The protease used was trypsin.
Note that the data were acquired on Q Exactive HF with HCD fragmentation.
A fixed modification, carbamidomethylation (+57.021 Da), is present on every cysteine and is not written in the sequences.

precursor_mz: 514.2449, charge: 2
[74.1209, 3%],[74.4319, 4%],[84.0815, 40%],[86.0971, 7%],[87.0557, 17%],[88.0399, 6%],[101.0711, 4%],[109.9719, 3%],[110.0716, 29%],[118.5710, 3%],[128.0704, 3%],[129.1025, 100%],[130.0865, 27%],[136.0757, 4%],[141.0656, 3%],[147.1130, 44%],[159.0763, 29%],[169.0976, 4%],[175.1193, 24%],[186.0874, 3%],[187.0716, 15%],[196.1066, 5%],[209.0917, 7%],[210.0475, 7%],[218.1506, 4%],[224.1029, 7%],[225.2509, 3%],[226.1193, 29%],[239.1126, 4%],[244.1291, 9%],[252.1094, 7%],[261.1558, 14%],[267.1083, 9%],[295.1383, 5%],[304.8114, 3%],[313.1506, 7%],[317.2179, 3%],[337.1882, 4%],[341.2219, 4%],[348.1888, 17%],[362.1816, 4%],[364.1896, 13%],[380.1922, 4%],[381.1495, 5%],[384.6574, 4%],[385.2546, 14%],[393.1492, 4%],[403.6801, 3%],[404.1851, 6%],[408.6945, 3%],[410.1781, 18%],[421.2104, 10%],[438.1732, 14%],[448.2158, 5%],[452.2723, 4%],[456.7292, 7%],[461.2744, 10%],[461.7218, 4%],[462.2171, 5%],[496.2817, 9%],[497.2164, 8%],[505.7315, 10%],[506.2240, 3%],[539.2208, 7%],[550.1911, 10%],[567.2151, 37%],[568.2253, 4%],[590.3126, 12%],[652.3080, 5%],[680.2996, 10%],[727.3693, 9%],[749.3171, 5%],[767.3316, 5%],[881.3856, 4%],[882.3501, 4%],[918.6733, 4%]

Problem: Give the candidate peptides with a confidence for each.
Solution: DANHEISNK [very high, 99%]

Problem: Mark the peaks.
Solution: 147.11 [y1+], 261.16 [y2+], 348.19 [y3+], 461.27 [y4+], 590.31 [y5+], 727.37 [y6+], 364.19 [y6++], 421.21 [y7++], 456.73 [y8++], 187.07 [b2+], 438.17 [b4+], 567.22 [b5+], 680.30 [b6+], 767.33 [b7+], 129.10 [y1-H2O+], 130.09 [y1-NH3+], 244.13 [y2-NH3+], 448.22 [y8-NH3++], 550.19 [b5-NH3+], 749.32 [b7-H2O+], 88.04 [a1+], 159.08 [a2+], 410.18 [a4+], 539.22 [a5+], 652.31 [a6+], 505.73 [parent-NH3++], 186.09 [int. AN], 239.11 [int. HE-CO], 252.11 [int. NH], 267.11 [int. HE], 362.18 [int. HEI-H2O], 380.19 [int. HEI], 381.15 [int. NHE], 84.08 [immonium K-NH3], 86.10 [immonium L/I], 87.06 [immonium N], 110.07 [immonium H]